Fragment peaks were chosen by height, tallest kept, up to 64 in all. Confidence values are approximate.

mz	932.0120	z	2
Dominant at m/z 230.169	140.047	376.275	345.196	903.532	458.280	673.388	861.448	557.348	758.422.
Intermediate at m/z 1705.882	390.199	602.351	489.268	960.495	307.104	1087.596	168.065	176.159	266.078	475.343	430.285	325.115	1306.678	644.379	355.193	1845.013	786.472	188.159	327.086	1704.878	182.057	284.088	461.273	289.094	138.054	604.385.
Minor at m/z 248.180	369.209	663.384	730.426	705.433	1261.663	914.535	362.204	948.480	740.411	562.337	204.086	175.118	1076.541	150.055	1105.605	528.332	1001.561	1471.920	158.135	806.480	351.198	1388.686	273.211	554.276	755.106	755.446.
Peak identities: 376.28 -> y1 +K[TMT6plex]; 475.34 -> y2 +V; 604.39 -> y3 +E; 705.43 -> y4 +T; 806.48 -> y5 +T; 903.53 -> y6 +P; 1105.61 -> y7 +W[Oxidation]; 1306.68 -> y9 +SN; 345.20 -> b1 +[TMT6plex]-D; 458.28 -> b2 +I; 557.35 -> b3 +V; 644.38 -> b4 +S; 758.42 -> b5 +N; 960.50 -> b6 +W[Oxidation]; 1388.69 -> b10; 1087.60 -> y7-H2O; 740.41 -> b5-H2O; 430.29 -> a2; 730.43 -> a5; 230.17 -> intact tag
Top hit: [TMT6plex]-DIVSNW[Oxidation]PTTEVK[TMT6plex]
How sure: 0.90
Modifications: a TMT 6/10/11-plex tag on the N-terminus, oxidation on W6 and a TMT 6/10/11-plex tag on K12; Chemical formula: C78[13C]8H137N17[15N]2O26; Monoisotopic mass: 1862.0191 Da; Error: -5.2 ppm; Matched intensity: 44%; Precursor neutral mass: 1862.009 Da; Order not fixed by the main ion series: none

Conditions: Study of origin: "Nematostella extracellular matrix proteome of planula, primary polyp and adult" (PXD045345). Sample species: Nematostella vectensis. Sample details: material: decellularized mesoglea (extracellular matrix). Peptides were generated by digestion with trypsin. Instrument of acquisition: Q Exactive.